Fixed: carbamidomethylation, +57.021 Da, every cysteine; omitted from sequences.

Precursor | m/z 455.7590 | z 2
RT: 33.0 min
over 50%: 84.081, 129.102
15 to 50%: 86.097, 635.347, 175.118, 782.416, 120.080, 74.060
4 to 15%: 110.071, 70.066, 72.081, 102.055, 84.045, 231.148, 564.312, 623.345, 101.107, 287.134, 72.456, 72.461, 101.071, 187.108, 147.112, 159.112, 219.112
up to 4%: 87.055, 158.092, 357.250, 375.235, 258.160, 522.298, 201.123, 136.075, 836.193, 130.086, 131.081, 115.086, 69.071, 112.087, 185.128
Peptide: KFAFIER
Estimated confidence: 98%
PTMs: none
Molecular formula: C44H67N11O10
Monoisotopic mass: 909.5072 Da
Error: -4.2 ppm
Intensity explained: 58%
Bonds covered: 4 of 6
Source protein: Tyrosine--tRNA ligase (tyrS, A0A0K2GCB0)
Taxon: Nitrospira moscoviensis
Peak annotations: imm. E-H2O (84.045), imm. K-NH3 (84.081), imm. L/I (86.097), a1 (101.107), imm. E (102.055), imm. R-NH3 (112.087), imm. F (120.080), y1-NH3 (158.092), y1 (175.118), b2-H2O (258.160), y2-NH3 (287.134), y4 (564.312), y5 (635.347), y6 (782.416)

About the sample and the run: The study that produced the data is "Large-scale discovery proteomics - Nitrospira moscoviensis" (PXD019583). Species: Nitrospira moscoviensis. Sample conditions: run type: fraction series; strain: M-1; genome: NZ_CP011801.1; material: cells; medium: NOB mineral salts medium with nitrite; setting: membrane bioreactor, steady state; extract: soluble protein fraction, high pH reversed-phase fractionated; fraction: high pH fraction 6. Proteins were subjected to digestion with trypsin. MS instrument: Q Exactive.